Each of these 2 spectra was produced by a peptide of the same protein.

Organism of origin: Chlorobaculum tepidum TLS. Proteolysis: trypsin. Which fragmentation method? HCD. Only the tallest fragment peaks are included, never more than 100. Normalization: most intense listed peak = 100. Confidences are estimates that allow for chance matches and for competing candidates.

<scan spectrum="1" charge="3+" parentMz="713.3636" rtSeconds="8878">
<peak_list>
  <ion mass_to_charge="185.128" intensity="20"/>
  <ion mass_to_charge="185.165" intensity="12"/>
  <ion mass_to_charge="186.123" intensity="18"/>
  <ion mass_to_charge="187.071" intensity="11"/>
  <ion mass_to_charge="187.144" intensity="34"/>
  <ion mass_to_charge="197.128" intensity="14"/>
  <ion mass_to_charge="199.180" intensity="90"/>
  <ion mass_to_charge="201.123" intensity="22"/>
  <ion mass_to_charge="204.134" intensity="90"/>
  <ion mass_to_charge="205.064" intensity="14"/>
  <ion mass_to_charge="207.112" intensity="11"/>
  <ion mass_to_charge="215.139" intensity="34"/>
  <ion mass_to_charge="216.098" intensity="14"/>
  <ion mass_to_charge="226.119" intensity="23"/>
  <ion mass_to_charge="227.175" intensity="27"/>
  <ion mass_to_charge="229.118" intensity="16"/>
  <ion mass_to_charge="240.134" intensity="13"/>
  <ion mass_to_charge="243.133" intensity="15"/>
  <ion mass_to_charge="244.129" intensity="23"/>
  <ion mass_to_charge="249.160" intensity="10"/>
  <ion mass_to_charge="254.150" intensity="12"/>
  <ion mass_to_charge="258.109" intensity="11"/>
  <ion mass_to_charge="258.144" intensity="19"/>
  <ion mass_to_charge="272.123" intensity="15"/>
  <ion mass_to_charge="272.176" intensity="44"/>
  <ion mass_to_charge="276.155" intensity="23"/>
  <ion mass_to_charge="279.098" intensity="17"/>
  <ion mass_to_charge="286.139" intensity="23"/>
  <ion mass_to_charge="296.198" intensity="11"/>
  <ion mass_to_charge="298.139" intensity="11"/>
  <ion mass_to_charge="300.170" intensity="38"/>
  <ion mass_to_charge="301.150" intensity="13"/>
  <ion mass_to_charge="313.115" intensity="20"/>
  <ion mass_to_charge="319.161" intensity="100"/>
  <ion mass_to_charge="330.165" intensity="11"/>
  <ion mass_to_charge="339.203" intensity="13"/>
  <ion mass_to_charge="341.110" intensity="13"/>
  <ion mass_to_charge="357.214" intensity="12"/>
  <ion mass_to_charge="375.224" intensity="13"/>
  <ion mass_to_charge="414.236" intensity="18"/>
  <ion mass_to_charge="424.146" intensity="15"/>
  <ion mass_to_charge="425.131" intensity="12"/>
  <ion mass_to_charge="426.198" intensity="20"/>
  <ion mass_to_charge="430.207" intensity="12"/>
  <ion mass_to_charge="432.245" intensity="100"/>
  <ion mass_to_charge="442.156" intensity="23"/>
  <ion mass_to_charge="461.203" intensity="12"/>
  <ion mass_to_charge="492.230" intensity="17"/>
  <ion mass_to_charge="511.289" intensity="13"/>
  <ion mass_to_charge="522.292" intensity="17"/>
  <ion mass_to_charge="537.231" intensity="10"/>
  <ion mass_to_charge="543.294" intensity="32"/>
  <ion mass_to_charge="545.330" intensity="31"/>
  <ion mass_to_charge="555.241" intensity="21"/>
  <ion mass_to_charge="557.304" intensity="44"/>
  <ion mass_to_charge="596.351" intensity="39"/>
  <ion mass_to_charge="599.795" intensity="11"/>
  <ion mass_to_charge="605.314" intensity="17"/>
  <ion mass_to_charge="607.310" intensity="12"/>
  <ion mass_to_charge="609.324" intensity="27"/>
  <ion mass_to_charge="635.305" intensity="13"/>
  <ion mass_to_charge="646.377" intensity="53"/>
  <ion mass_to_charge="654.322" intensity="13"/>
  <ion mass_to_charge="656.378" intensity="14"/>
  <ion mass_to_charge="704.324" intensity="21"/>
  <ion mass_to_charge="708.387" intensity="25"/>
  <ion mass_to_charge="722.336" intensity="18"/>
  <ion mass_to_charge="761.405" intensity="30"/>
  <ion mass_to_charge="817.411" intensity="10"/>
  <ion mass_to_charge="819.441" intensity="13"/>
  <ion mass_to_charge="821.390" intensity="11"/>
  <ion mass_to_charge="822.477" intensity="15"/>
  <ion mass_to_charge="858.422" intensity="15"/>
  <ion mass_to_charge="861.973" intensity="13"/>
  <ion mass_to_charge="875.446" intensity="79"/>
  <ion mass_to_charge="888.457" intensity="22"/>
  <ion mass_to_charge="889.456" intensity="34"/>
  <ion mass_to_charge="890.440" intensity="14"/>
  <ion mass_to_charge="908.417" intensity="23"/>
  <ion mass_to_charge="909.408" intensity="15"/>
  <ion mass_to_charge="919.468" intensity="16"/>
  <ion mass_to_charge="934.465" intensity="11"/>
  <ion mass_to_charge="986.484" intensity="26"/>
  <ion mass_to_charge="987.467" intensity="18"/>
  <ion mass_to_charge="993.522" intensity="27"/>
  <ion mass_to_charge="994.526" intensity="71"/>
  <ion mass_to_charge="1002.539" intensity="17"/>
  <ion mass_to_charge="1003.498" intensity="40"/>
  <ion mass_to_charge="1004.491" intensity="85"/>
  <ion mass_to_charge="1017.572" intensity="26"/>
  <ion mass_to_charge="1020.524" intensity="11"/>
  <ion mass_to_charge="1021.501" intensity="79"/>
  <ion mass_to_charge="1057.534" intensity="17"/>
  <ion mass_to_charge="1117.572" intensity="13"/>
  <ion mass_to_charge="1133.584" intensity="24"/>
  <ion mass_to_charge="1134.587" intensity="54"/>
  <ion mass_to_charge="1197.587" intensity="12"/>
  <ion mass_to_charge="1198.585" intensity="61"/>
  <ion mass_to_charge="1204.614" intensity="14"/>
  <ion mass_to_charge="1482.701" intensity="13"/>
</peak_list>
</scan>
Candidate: IWDKIYDSIENDTIIN(+0.98)GK
Chance of being right: 90%
Interpreted peaks: 204.134 y2 | 319.161 y3 | 432.245 y4 | 545.330 y5 | 646.377 y6 | 761.405 y7 | 875.446 y8 | 1004.491 y9 | 1117.572 y10 | 1204.614 y11 | 1482.701 y13 | 300.170 b2 | 543.294 b4 | 656.378 b5 | 819.441 b6 | 934.465 b7 | 1021.501 b8 | 1134.587 b9 | 186.123 y2-H2O | 301.150 y3-H2O | 414.236 y4-H2O | 858.422 y8-NH3 | 986.484 y9-H2O | 987.467 y9-NH3 | 1003.498 b8-H2O | 272.176 a2 | 286.139 internal IN(+0.98)G | 330.165 internal SIE | 357.214 internal DKI | 430.207 internal WDK

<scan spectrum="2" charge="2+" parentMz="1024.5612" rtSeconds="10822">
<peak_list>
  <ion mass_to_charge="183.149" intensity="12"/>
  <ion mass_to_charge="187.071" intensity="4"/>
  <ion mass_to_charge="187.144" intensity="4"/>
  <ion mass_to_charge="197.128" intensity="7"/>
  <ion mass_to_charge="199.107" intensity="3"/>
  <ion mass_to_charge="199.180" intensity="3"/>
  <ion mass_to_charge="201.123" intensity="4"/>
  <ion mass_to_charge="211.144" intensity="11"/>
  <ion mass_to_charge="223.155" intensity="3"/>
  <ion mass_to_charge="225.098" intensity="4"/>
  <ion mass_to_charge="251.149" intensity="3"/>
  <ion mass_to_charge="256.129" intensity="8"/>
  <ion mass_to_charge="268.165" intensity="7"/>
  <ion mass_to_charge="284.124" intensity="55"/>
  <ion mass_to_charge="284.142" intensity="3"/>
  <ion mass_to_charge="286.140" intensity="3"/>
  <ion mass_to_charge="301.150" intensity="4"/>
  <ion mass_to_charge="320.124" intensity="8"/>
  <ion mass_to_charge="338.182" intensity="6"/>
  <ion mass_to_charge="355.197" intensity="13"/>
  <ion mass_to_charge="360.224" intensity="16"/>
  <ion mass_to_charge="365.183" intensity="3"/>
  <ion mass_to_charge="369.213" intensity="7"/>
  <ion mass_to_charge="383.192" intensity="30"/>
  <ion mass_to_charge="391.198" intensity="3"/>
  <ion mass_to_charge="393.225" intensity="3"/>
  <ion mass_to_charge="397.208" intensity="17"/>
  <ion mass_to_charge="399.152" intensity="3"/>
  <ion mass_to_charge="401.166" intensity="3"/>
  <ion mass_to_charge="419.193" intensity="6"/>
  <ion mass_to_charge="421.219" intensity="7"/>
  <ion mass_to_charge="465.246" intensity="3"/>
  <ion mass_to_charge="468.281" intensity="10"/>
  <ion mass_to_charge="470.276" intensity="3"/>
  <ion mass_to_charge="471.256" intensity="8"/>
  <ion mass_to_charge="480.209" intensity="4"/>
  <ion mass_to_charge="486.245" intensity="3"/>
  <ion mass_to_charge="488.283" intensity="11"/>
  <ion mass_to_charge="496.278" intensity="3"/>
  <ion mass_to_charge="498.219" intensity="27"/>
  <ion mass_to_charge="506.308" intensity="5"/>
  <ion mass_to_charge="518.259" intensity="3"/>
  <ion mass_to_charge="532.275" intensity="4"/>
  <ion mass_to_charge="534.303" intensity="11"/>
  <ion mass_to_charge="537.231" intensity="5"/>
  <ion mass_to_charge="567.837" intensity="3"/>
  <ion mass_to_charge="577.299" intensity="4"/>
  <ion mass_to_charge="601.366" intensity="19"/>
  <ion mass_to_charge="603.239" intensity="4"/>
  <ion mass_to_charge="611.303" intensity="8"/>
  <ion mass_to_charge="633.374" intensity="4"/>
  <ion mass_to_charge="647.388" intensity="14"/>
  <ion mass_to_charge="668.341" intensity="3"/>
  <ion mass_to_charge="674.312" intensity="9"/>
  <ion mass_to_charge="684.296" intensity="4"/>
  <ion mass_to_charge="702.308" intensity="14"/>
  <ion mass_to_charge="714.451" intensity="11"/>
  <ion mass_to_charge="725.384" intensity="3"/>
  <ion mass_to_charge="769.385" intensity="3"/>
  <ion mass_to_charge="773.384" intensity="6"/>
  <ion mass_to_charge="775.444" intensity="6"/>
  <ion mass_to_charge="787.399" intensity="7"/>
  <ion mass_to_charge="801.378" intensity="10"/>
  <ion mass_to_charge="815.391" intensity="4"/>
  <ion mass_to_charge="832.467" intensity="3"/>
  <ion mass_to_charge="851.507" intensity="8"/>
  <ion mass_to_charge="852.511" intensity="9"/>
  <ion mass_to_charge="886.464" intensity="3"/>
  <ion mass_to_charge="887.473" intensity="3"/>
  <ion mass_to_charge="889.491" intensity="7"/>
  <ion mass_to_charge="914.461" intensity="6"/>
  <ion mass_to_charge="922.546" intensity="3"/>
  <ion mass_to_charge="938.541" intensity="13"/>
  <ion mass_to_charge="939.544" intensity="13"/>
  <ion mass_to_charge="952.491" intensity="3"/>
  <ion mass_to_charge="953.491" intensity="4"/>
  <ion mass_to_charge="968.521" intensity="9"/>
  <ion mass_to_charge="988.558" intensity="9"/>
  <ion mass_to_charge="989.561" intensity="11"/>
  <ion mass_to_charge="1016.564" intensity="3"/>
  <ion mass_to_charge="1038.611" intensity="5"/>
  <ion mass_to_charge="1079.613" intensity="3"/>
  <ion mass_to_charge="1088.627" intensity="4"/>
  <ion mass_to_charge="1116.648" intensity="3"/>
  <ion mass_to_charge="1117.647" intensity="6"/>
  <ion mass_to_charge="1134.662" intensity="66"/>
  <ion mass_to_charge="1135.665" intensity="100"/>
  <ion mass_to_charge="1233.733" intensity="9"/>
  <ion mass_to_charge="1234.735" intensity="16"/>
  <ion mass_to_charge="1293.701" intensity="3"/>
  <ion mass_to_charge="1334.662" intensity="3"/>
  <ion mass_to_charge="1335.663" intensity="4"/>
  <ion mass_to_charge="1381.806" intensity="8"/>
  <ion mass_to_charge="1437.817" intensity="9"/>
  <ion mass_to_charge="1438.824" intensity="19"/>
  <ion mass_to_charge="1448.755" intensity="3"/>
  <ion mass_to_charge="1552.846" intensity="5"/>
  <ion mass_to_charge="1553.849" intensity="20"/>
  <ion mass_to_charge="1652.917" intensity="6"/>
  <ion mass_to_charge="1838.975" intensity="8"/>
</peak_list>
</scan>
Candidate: LPGEVDGFVPVSHLLQGGVK
Chance of being right: 99%
Interpreted peaks: 360.224 y4 | 488.283 y5 | 601.366 y6 | 714.451 y7 | 851.507 y8 | 938.541 y9 | 1134.662 y11 | 567.837 y11++ | 1233.733 y12 | 1437.817 y14 | 1552.846 y15 | 211.144 b2 | 268.165 b3 | 397.208 b4 | 496.278 b5 | 611.303 b6 | 815.391 b8 | 914.461 b9 | 1334.662 b13 | 471.256 y5-NH3 | 1116.648 y11-H2O | 183.149 a2 | 369.213 a4 | 468.281 a5 | 787.399 a8 | 886.464 a9 | 284.124 internal PGE | 286.140 internal GEV | 320.124 internal DGF | 338.182 internal SHL | 383.192 internal PGEV | 401.166 internal GEVD | 419.193 internal VDGF | 421.219 internal PVSH | 498.219 internal PGEVD | 534.303 internal PVSHL | 647.388 internal PVSHLL | 852.511 y8 M+1 | 887.473 a9 M+1 | 939.544 y9 M+1 | 1335.663 b13 M+1

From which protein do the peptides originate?
30S ribosomal protein S1 (rpsA, Q8KFN4).

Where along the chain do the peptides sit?
IWDKIYDSIENDTIINGK (85-102), LPGEVDGFVPVSHLLQGGVK (461-480).

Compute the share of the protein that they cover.
Out of 550 residues, 38; that is 7%.